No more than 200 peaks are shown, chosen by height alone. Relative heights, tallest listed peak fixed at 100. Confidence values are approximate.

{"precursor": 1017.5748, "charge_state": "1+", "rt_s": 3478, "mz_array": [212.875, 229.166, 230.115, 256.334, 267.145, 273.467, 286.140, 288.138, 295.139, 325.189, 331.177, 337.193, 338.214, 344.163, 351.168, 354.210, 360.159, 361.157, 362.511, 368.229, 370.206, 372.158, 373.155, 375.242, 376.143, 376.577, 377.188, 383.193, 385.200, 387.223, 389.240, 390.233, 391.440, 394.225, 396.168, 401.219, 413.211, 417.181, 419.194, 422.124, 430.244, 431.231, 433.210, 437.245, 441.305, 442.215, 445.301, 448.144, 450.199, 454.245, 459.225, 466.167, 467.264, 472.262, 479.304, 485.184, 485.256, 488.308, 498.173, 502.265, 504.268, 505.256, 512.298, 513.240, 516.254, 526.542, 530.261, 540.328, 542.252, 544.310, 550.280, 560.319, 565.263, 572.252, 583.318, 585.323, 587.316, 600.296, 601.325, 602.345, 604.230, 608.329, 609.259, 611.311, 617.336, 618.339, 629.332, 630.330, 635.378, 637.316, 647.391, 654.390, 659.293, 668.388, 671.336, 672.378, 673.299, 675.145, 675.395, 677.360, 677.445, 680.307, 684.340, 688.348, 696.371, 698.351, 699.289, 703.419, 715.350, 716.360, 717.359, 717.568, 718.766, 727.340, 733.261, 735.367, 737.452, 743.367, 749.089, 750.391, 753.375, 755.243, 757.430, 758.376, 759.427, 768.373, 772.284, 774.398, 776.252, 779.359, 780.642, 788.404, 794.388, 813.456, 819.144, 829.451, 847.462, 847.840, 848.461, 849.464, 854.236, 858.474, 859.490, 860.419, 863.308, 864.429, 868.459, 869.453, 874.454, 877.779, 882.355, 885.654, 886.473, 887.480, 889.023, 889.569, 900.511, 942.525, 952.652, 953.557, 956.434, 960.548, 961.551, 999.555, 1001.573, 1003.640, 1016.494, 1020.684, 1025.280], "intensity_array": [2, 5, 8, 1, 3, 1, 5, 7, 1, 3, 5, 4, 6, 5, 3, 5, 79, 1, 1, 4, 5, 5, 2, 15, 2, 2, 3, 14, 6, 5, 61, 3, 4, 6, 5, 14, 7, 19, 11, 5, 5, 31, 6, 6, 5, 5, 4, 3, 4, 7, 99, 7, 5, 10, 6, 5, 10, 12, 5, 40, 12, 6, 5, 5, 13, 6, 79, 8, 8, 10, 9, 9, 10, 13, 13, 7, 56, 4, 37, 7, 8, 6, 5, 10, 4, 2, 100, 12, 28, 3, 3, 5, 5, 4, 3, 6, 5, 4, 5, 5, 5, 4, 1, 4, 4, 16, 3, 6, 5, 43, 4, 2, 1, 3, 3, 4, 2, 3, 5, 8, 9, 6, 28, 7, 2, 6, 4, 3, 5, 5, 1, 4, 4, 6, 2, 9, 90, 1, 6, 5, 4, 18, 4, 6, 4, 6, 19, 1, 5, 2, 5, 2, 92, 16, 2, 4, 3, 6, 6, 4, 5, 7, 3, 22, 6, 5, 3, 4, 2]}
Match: GLPDFVKEL (99%)
Chemical formula: C48H76N10O14 | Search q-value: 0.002 | Protein: Probable maltase-glucoamylase 2 (MGAM2, Q2M2H8) | Residues: 387-395 | Species: Homo sapiens
Peak annotations: 629.332 is b6; 459.225 is internal-PDFV; 886.473 is b8; 847.462 is y7; 530.261 is b5; 360.159 is internal-PDF; 389.240 is y3; 587.316 is internal-PDFVK; 716.360 is internal-PDFVKE; 502.265 is a5; 757.430 is b7; 635.378 is y5; 999.555 is prec-H2O; 868.459 is b8-H2O; 858.474 is a8; 887.480 is b8 iso1; 375.242 is internal-FVK; 383.193 is b4; 630.330 is b6 iso1; 488.308 is y4; 611.311 is b6-H2O; 829.451 is y7-H2O; 960.548 is y8; 848.461 is y7 iso1; 942.525 is y8-H2O; 849.464 is y7 iso2; 859.490 is a8 iso1; 717.359 is internal-PDFVKE iso1; 961.551 is y8 iso1; 361.157 is internal-PDF iso1; 869.453 is b8-H2O iso1

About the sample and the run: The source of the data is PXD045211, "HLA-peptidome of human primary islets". Species: Homo sapiens. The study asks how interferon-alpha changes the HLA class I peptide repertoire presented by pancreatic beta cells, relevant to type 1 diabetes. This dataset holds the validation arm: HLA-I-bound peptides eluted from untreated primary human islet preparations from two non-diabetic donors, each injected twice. The sample: material: pancreatic islets; clinical group: non-diabetic donor; treatment: none (untreated); extract: HLA class I-bound peptides (W6/32 immunoprecipitation). Digestion enzyme: none used. The measurements were made on timsTOF SCP.